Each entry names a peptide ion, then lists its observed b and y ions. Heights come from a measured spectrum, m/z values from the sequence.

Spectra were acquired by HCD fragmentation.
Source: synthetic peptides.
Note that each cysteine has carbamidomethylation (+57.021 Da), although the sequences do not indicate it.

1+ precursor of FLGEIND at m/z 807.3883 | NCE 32
248.088 0.48 <y2>, 261.160 0.87 <b2>, 318.181 0.54 <b3>,
361.172 0.21 <y3>, 447.224 1.00 <b4>, 547.236 0.04 <y5>,
560.308 0.05 <b5>, 660.320 0.29 <y6>, 674.351 0.05 <b6>

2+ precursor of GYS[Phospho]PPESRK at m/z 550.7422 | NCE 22
147.113 0.03 <y1>, 221.092 0.07 <b2>, 303.214 0.02 <y2>,
357.201 1.00 <y6^2+>, 388.090 0.56 <b3>, 390.246 0.06 <y3>,
440.700 0.29 <y7^2+>, 519.289 0.02 <y4>, 522.232 0.01 <y8^2+>,
616.341 0.07 <y5>, 713.394 0.87 <y6>, 880.392 0.03 <y7>,
954.372 0.02 <b8>

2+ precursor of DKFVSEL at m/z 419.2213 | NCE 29
132.102 1.00 <y1>, 244.129 0.15 <b2>, 261.145 0.03 <y2>,
289.153 0.02 <b5^2+>, 348.177 0.07 <y3>, 391.198 0.15 <b3>,
490.266 0.28 <b4>, 577.298 0.12 <b5>, 706.341 0.22 <b6>